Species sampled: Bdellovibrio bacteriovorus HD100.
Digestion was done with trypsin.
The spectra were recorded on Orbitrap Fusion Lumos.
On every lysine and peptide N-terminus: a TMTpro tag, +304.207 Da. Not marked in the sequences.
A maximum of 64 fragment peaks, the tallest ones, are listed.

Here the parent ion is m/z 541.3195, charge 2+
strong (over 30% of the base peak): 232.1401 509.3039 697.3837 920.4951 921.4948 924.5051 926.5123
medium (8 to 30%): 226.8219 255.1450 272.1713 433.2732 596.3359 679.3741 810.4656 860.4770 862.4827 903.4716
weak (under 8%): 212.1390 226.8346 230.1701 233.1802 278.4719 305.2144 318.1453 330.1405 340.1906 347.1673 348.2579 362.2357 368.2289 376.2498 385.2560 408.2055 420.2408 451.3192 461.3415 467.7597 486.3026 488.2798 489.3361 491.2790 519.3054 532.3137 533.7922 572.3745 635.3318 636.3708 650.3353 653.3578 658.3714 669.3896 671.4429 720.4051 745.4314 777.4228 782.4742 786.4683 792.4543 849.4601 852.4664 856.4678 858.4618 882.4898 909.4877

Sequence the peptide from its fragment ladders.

With a charge of 2+, the precursor at m/z 541.3195 amounts to 1080.624 Da as a neutral molecule.

Reading the y ions from the C-terminus, with water plus a proton (19.018) as the start:
y2 272.1713: +253.1535 = a gap consistent with P + R
y3 385.2560: +113.0847 = L/I
y4 486.3026: +101.0466 = T
y6 720.4051: +234.1025 = a gap consistent with A + Y, or F + S, or H + P
End of the y ladder to MH+: 361.23 = G with the terminal +304.21

The b series goes from the N-terminus, and its starting value is a proton (1.007):
b1 362.2357: +361.2284 = G with the terminal +304.21
b2 433.2732: +71.0375 = A
b3 596.3359: +163.0627 = Y
b4 697.3837: +101.0478 = T
b5 810.4656: +113.0819 = L/I
Remainder from the last b ion to MH+ minus water: 253.16 = a gap consistent with P + R

So far the sequence reads GAYTL{253.1535}, with masses in place of the unread parts. L stands for leucine or isoleucine, which have the same mass.

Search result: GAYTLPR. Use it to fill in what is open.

- PR: calculated 253.154, observed 253.1535
Whole peptide: calculated 1080.625 Da, measured 1080.624.

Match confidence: 95%
Peak identities:
y2: 272.17
y3: 385.26
y4: 486.30
y6: 720.41
b1: 362.24
b2: 433.27
b3: 596.34
b4: 697.38
b5: 810.47
y2-NH3: 255.15
y3-NH3: 368.23
b4-H2O: 679.37
b5-H2O: 792.45
a4: 669.39
a5: 782.47
precursor-H2O 2+: 532.31
whole tag: 305.21